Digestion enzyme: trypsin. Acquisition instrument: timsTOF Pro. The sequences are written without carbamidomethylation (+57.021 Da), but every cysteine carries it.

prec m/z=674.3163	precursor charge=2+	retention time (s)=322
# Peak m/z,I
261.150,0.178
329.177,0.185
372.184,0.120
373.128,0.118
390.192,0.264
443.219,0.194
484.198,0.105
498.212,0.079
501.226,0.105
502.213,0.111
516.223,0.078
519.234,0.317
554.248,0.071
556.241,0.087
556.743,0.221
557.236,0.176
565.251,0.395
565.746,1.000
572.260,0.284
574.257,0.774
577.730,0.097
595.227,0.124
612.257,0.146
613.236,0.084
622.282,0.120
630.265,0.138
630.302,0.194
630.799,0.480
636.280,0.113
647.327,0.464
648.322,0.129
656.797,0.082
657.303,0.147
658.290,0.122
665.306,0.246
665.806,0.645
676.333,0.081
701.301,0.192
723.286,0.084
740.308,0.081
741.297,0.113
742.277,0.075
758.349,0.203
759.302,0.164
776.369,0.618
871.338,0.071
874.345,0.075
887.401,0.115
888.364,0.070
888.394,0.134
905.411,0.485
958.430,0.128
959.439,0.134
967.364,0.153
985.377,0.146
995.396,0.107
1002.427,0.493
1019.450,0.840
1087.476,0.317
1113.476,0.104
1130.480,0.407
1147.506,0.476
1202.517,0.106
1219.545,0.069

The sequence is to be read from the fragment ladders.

Since the precursor at m/z 674.3163 has charge 2+, its neutral mass is 1346.618 Da.

For the y series, read from the C-terminus and start from water plus a proton (19.018):
y2 261.150: +242.132 = perhaps E + L/I, or K + N (order unknown)
y3 390.192: +129.042 = E
y4 519.234: +129.042 = E
y5 647.327: +128.093 = K
y6 776.369: +129.042 = E
y7 905.411: +129.042 = E
y8 1019.450: +114.039 = N
y9 1147.506: +128.056 = Q
Gap between the last y ion and the whole peptide (MH+): 200.12 = perhaps L/I + S, or T + V (order unknown)

Beginning at a proton (1.007), read the b ions from the N-terminus:
b ion 329.177: +328.170 = an unresolved gap
b ion 443.219: +114.042 = N
b ion 572.260: +129.041 = E
b ion 701.301: +129.041 = E
b ion 958.430: +257.129 = perhaps A + W, or E + K, or R + T (order unknown)
b ion 1087.476: +129.046 = E
What remains between the final b ion and the whole peptide (MH+, less water)? 242.14 = perhaps E + L/I, or K + N (order unknown)

From these steps alone: [gap 200.12]QNEEKEE[gap 242.132].

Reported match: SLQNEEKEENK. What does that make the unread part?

200.12 Da is SL, whose residues add up to 200.116.
242.132 Da is NK, whose residues add up to 242.138.
Calculated mass 1346.631 Da; observed 1346.618 Da.

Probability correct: 99%
Labelled peaks:
261.150: y2
390.192: y3
519.234: y4
647.327: y5
776.369: y6
905.411: y7
1019.450: y8
1147.506: y9
574.257: y9++
630.799: y10++
329.177: b3
443.219: b4
572.260: b5
701.301: b6
958.430: b8
1087.476: b9
372.184: y3-H2O
501.226: y4-H2O
630.302: y5-NH3
887.401: y7-H2O
1002.427: y8-NH3
1130.480: y9-NH3
565.251: y9-H2O++
565.746: y9-NH3++
622.282: y10-NH3++
554.248: b5-H2O
665.306: precursor-H2O++
665.806: precursor-NH3++
373.128: internal NEE
516.223: internal EEKE
959.439: b8 M+1